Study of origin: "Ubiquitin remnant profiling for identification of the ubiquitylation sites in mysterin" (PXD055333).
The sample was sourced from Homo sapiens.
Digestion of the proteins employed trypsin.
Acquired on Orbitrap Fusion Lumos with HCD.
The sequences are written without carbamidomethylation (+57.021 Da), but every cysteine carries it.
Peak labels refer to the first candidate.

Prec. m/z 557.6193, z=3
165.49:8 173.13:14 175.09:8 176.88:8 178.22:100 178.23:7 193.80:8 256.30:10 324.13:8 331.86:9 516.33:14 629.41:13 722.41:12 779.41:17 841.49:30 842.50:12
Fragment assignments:
516.33  y(3)
629.41  y(4)
841.49  y(6)
175.09  a(2)
Top hit: MASGHAFQPDLVK(gg)R (prob. 60%)